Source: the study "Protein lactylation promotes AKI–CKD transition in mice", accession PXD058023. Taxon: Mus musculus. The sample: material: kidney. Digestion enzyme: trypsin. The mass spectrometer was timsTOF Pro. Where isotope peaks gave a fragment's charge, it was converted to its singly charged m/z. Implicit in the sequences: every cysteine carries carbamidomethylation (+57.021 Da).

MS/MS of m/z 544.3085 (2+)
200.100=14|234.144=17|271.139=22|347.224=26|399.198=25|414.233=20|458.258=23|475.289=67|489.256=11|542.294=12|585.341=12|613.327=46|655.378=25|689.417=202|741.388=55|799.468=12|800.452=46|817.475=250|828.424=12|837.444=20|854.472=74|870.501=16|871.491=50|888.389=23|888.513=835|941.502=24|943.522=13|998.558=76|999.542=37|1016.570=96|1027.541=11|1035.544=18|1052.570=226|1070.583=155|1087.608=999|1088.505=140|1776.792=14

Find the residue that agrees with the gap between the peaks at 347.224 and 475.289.
The gap equals 128.065 and corresponds to glutamine (Q), which has a residue mass of 128.059.

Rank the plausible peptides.
- AQAQK[hydroxyisobutyryl]QLSK | highly likely

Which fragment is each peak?
1087.608 → precursor
888.513 → y7
817.475 → y6
689.417 → y5
1016.570 → y8
998.558 → y8-H2O
854.472 → b7
475.289 → y4
741.388 → b6
871.491 → y7-NH3
800.452 → y6-NH3
613.327 → b5
999.542 → y8-NH3
347.224 → y3
399.198 → b4
941.502 → b8
458.258 → y4-NH3
271.139 → b3
837.444 → b7-NH3
414.233 → int AQK[hydroxyisobutyryl]
234.144 → y2
870.501 → y7-H2O
200.100 → b2
799.468 → y6-H2O
542.294 → int QAQK[hydroxyisobutyryl]

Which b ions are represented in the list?
b2, b3, b4, b5, b6, b7 and b8.

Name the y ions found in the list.
y2, y3, y4, y5, y6, y7 and y8.

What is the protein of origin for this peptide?
2-Hydroxyacid oxidase 2 (Hao2, Q9NYQ2), residues 11 to 19.

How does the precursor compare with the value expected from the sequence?
The m/z calculates to 544.3089, so the error is -0.8 ppm.